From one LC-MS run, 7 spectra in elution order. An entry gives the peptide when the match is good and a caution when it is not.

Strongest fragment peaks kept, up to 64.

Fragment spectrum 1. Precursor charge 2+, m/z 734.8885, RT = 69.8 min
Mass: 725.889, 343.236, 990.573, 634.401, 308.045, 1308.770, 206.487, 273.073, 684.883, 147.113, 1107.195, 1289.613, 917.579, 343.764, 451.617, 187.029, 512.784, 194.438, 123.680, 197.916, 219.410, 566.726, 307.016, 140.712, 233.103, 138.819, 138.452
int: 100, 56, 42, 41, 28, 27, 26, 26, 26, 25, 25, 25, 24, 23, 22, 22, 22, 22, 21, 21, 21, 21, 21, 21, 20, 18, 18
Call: ESYVK[Succinyl]QYKPVK - unlikely; ESYVKQYK[Succinyl]PVK - unlikely
Same sequence; the site is what is uncertain.
Fragment assignments, taking the likeliest candidate:
y1+: 147.113
y3+: 343.236
y5+: 634.401
precursor-H2O++: 725.889
y7+: 990.573

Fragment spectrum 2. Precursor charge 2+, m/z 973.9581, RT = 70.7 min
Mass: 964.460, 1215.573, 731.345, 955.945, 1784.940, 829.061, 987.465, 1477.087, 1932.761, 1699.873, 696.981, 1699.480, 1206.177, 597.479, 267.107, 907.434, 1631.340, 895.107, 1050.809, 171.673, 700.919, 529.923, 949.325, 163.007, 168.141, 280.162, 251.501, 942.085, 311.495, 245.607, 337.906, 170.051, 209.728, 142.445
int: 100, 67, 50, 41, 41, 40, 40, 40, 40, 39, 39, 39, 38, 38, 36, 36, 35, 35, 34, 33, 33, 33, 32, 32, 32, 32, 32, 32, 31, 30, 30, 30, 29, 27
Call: EHSTYLK[Succinyl]NAANGNGVDR at M+1 - possible
Fragment assignments:
b2+: 267.107
b6+: 731.345
precursor-H2O++: 964.460
y10+: 987.465
b10+: 1215.573

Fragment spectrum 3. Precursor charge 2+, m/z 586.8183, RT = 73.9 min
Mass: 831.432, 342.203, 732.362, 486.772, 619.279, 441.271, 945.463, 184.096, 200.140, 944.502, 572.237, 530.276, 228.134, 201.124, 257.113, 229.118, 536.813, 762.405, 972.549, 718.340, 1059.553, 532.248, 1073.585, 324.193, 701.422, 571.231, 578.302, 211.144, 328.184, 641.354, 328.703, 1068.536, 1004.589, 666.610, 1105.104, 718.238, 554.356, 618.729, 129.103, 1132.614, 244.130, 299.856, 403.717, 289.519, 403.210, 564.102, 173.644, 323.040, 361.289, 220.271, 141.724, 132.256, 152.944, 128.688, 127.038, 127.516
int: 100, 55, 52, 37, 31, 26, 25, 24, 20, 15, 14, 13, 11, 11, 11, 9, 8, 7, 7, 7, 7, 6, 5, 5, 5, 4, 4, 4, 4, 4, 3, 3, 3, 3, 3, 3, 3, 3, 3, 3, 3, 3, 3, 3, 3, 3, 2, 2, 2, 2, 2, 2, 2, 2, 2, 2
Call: LK[Succinyl]VLSENNR - probable
PTMs: succinylation on K2
Formula: C49H85N15O18
Intensity explained: 52%
Bond coverage: 5 of 8
Peptide ends: one end was not made by the enzyme
Order taken from the database: E6-R9
Fragment assignments:
int(LS): 201.124
b2-H2O+: 324.193
b2+: 342.203
b3+: 441.271
y8++: 530.276
y4+: 532.248
b4+: 554.356
precursor-NH3++: 578.302
y5+: 619.279
y6+: 732.362
y7+: 831.432
y8+: 1059.553

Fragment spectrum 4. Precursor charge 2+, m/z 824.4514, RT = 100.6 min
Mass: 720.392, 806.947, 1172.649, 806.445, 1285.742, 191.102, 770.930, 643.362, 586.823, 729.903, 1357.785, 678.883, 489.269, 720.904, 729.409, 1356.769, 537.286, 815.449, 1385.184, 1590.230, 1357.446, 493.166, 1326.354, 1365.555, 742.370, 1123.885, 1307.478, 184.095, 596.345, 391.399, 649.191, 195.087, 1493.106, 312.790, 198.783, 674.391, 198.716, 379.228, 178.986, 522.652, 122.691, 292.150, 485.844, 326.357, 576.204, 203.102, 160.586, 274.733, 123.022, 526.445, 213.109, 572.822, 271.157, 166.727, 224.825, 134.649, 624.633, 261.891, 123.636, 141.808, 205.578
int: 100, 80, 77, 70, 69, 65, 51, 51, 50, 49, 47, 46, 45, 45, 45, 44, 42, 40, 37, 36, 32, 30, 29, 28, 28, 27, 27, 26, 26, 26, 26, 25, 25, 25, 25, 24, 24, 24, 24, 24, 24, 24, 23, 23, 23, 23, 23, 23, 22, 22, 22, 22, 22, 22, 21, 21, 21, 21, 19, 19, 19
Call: FLK[Succinyl]GKPNSTVLATTA - likely; FLKGK[Succinyl]PNSTVLATTA - unlikely
Same sequence; the site is what is uncertain.
Fragment assignments, taking the likeliest candidate:
y2+: 191.102
y3+: 292.150
b3+: 489.269
b9++: 537.286
b10++: 586.823
b11++: 643.362
b5+: 674.391
b12++: 678.883
b13-H2O++: 720.392
b13-NH3++: 720.904
b13++: 729.409
b14-H2O++: 770.930
precursor-H2O++: 815.449
b10+: 1172.649
b12+: 1356.769

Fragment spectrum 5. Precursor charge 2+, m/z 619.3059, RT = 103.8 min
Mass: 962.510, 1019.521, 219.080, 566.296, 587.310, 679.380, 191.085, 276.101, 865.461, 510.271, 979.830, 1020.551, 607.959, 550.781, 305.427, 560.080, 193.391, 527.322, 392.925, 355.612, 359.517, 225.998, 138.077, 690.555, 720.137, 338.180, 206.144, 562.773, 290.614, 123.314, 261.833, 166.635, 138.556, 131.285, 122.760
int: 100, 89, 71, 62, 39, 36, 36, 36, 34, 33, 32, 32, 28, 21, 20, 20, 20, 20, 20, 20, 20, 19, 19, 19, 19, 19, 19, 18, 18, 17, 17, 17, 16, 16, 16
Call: M[Oxidation]AGPWLK[Succinyl]YR - probable
PTMs: oxidation on M1 and succinylation on K7
Formula: C57H84N14O15S
Intensity explained: 54%
Bond coverage: 6 of 8
Peptide ends: one end was not made by the enzyme
Order taken from the database: M1-A2, Y8-R9
Fragment assignments:
a2+: 191.085
b2+: 219.080
b3+: 276.101
y2+: 338.180
y7++: 510.271
y3+: 566.296
precursor-CH4SO++: 587.310
y4+: 679.380
y5+: 865.461
y6+: 962.510
y7+: 1019.521

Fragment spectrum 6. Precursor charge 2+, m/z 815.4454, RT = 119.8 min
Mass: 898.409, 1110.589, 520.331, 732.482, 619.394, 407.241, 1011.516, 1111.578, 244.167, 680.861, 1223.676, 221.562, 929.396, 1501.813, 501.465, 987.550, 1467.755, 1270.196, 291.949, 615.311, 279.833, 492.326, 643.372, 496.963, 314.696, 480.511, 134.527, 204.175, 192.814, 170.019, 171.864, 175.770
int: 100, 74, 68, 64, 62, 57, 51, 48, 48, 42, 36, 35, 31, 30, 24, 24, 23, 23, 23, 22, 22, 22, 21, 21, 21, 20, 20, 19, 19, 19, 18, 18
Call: IGVHIVLPSFYC[Carbamidomethyl]PK - probable
PTMs: carbamidomethylation on C12
Formula: C78H120N18O18S
Intensity explained: 44%
Bond coverage: 6 of 13
Peptide ends: one end was not made by the enzyme
Order taken from the database: I1-V3, P8-C12, P13-K14
Fragment assignments:
y2+: 244.167
b4+: 407.241
b5+: 520.331
b6+: 619.394
y11++: 680.861
b7+: 732.482
y7+: 898.409
y8+: 1011.516

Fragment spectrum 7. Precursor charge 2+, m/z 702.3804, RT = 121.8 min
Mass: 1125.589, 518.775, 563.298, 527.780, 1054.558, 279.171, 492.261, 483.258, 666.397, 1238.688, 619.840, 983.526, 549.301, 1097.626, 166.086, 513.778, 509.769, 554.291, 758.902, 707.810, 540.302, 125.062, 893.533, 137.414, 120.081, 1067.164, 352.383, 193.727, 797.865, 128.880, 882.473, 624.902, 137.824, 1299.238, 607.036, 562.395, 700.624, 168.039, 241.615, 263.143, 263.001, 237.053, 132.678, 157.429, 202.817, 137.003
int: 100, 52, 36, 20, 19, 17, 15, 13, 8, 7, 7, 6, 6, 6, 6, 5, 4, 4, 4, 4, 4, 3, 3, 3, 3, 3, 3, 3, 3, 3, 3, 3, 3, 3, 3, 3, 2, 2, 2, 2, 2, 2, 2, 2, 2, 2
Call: ERLPGISETAAIF - confident
PTMs: none
Formula: C63H102N16O20
Intensity explained: 77%
Bond coverage: 6 of 12
Peptide ends: one end was not made by the enzyme
Order taken from the database: E1-I6, S7-E8
Fragment assignments:
immonium F: 120.081
y1+: 166.086
y2+: 279.171
b9-H2O++: 483.258
b9++: 492.261
b10-H2O++: 518.775
b10++: 527.780
b11-H2O++: 554.291
b11++: 563.298
b12++: 619.840
b6+: 666.397
b8+: 882.473
b9+: 983.526
b10+: 1054.558
b11+: 1125.589
b12+: 1238.688

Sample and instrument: The sample is from Saccharomyces cerevisiae. The sample was digested using trypsin. MS2 spectra: HCD, acquired on LTQ Orbitrap Elite.